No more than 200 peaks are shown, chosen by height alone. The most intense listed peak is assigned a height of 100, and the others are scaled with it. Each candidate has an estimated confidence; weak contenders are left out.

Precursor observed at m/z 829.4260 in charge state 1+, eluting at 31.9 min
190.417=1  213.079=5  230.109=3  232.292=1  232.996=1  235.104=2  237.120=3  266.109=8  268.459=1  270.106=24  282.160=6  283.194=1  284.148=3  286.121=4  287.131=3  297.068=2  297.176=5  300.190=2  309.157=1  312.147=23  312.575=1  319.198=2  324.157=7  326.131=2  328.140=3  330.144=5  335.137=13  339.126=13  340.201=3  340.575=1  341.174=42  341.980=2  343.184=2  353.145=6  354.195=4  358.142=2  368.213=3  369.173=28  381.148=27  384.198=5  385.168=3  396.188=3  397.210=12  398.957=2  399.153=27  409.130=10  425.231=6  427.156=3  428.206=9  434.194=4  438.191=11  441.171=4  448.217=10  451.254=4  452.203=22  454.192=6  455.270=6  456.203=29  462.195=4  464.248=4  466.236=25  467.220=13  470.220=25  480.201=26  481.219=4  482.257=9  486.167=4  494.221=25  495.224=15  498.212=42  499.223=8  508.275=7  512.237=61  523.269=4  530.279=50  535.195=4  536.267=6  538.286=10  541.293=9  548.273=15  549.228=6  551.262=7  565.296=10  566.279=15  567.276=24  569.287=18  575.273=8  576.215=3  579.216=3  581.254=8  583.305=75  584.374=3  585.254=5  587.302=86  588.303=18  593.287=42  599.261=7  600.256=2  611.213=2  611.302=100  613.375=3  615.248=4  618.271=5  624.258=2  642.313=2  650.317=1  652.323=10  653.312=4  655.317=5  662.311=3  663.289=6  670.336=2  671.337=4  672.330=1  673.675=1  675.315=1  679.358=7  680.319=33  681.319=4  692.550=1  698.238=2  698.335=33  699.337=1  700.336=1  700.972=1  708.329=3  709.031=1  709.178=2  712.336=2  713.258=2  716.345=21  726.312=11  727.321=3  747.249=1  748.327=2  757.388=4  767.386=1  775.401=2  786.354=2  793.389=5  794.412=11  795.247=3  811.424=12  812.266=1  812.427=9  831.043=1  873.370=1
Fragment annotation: y5 at 530.279; y6 at 587.302; y7 at 716.345; b4 at 397.210; b5 at 512.237; b6 at 611.302; b7 at 698.335; y3-H2O at 300.190; y6-H2O at 569.287; b5-H2O at 494.221; b6-H2O at 593.287; b7-H2O at 680.319; a6 at 583.305; a7 at 670.336; prec-H2O at 811.424; internal-GPD at 270.106; internal-GPDV at 369.173; internal-EGPD at 399.153; b5-H2O isotope at 495.224; y6 isotope at 588.303; b7-H2O isotope at 681.319; b7 isotope at 699.337; prec-H2O isotope at 812.427
Proposed peptides:
- LEGPDVSL [0.95]
- IDAPDVSI [0.05]
More than one peptide fits the precursor and some of the fragments.
PTMs: none | Elemental formula: C36H60N8O14 | Precursor error: -5.0 ppm | Explained intensity: 47% | Backbone bonds with an ion: 7 of 7 | Protein's organism: Homo sapiens | Observed mass: 828.419 Da

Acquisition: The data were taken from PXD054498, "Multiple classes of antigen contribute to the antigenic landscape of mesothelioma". The sample was obtained from Homo sapiens. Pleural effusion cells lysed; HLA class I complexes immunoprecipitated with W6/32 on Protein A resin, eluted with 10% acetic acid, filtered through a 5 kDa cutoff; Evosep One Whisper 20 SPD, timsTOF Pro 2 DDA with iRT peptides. Experimental condition: material: pleural effusion cells; clinical group: epithelioid malignant pleural mesothelioma; extract: HLA class I peptides (W6/32 immunoprecipitation). The peptides under study were measured in the absence of a protease digestion step. Data acquired on Bruker Daltonics timsTOF series.